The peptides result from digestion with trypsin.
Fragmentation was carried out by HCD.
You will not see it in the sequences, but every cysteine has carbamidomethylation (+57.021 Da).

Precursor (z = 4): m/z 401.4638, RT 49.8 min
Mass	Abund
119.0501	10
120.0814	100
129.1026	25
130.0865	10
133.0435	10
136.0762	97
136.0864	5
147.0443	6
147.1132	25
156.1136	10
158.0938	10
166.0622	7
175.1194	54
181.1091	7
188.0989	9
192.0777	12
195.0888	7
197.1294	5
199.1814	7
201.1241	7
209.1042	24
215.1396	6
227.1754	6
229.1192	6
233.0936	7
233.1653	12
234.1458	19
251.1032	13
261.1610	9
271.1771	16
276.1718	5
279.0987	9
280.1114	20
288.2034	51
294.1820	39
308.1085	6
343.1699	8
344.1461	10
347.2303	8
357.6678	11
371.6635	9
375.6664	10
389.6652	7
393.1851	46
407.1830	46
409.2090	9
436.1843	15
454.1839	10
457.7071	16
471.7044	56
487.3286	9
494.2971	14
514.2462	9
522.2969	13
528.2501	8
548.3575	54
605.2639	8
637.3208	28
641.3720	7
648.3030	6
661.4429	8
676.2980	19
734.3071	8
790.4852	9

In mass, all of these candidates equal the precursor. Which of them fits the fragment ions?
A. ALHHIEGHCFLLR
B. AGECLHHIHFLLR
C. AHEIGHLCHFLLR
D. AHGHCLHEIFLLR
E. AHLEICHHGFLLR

Pick D, AHGHCLHEIFLLR. Matched b and y ions stand at 4 for A, 4 for B, 5 for C, 10 for D and 5 for E.

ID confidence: 99%
Fragment ions: imm(F) = 120.0814 | imm(C(cam)) = 133.0435 | y1-17 = 158.0938 | y1 = 175.1194 | a2 = 181.1091 | internal HG = 195.0888 | internal LL-28 = 199.1814 | b2 = 209.1042 | internal LL = 227.1754 | internal IF-28 = 233.1653 | internal IF = 261.1610 | y2-17 = 271.1771 | y2 = 288.2034 | b7^2 = 407.1830 | b8^2 = 471.7044 | internal IFLL = 487.3286 | b9^2 = 528.2501 | y4 = 548.3575 | a6 = 648.3030 | y5 = 661.4429 | b6 = 676.2980 | y6 = 790.4852